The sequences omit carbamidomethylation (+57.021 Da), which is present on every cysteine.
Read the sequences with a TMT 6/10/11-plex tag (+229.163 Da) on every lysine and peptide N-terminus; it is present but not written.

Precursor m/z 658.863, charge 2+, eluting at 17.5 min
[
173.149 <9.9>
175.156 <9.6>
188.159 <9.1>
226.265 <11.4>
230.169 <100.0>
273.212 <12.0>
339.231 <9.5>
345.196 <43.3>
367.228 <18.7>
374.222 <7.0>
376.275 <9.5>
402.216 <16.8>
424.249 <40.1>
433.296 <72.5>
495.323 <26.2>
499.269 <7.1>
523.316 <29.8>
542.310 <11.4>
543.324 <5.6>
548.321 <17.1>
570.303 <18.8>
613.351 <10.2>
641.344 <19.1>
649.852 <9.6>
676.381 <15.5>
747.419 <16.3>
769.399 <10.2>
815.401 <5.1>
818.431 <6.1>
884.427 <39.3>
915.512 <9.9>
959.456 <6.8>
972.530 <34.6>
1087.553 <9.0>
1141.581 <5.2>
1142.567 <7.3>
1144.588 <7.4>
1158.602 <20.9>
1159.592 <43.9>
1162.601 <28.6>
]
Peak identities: 376.275 -> y1 +K, 433.296 -> y2 +G, 548.321 -> y3 +D, 676.381 -> y4 +Q, 747.419 -> y5 +A, 915.512 -> y7 +PA, 972.530 -> y8 +G, 345.196 -> b1 +D, 402.216 -> b2 +G, 499.269 -> b3 +P, 570.303 -> b4 +A, 641.344 -> b5 +A, 769.399 -> b6 +Q, 884.427 -> b7 +D, 374.222 -> a2, 542.310 -> a4, 613.351 -> a5, 649.852 -> prec-H2O++, 230.169 -> whole tag
Ranked matches: {"DGPAAQDGK": "99%"}
Monoisotopic mass: 1315.7138 Da
Intensity explained: 59%
Bonds covered: 8 of 8
Measured neutral mass: 1315.711 Da

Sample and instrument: Biological source: Homo sapiens. Recorded for this sample: strain: SaOS-2; material: osteosarcoma cells; tmt mix: MST4 overexpression and empty vector control, three replicates each. The proteins had been digested by trypsin. The spectra come from Orbitrap Fusion, and fragmentation was by HCD.